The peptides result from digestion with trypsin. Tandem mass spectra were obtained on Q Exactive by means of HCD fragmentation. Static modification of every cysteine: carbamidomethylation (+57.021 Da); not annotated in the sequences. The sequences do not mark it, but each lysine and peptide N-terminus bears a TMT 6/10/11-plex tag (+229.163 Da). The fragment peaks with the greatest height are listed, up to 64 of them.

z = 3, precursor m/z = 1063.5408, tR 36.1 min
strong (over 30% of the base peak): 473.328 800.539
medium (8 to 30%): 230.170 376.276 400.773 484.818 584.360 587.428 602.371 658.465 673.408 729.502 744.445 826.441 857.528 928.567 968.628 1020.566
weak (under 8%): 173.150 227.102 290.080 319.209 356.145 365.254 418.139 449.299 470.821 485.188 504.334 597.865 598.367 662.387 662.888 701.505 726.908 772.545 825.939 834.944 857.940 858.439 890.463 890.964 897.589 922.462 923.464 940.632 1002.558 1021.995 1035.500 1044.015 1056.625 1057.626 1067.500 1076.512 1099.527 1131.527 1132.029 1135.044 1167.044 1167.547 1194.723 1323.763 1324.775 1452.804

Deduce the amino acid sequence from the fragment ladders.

Neutral precursor mass: 3187.601 Da, from m/z 1063.5408 at charge 3+.

y series | from C-terminus | start H2O + H+ (19.018):
y1 376.276: +357.258 = K(+229.16)
y2 473.328: +97.052 = P
y3 602.371: +129.043 = E
y4 673.408: +71.037 = A
y5 744.445: +71.037 = A
y6 857.528: +113.083 = L/I
y7 928.567: +71.039 = A
y8 1056.625: +128.058 = Q
From the final y ion to the whole peptide (MH+): 2131.98 = an unread stretch

Beginning at a proton (1.007), read the b ions from the N-terminus:
b1 587.428: +586.421 = K(+229.16) with the terminal +229.16
b2 658.465: +71.037 = A
b3 729.502: +71.037 = A
b4 800.539: +71.037 = A
b5 897.589: +97.050 = P
b6 968.628: +71.039 = A
b8 1194.723: +226.095 = a gap, perhaps E + P
b9 1323.763: +129.040 = E
b10 1452.804: +129.041 = E

b 1452.804 plus y 1056.625 differs from the neutral mass plus two protons by 680.19 = an unread stretch

Reading, N- to C-terminus: KAAAPA(226.095 Da)EE(680.19 Da)QALAAEPK (unresolved stretches are given as masses). L = Leu or Ile.

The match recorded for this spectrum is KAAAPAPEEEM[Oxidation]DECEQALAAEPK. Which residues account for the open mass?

PE weighs 226.095, for the gap of 226.095.
M[Oxidation]DEC[Carbamidomethyl]E weighs 680.178, for the gap of 680.19.
Total: 3187.599 Da calculated, 3187.601 Da from the precursor.

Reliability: confident
Annotation:
227.102 internal-PE
230.170 tag ion
290.080 internal-EC
356.145 internal-PEE
365.254 b3^2+
376.276 y1
400.773 b4^2+
418.139 internal-CEQ
449.299 b5^2+
473.328 y2
484.818 b6^2+
485.188 internal-PEEE
584.360 y3-H2O
587.428 b1
597.865 b8^2+
598.367 b8^2+ isotope
602.371 y3
658.465 b2
662.387 b9^2+
662.888 b9^2+ isotope
673.408 y4
701.505 a3
726.908 b10^2+
729.502 b3
744.445 y5
772.545 a4
800.539 b4
857.528 y6
857.940 b12^2+
858.439 b12^2+ isotope
897.589 b5
922.462 b13^2+
928.567 y7
940.632 a6
968.628 b6
1056.625 y8
1057.626 y8 isotope
1194.723 b8
1323.763 b9
1324.775 b9 isotope
1452.804 b10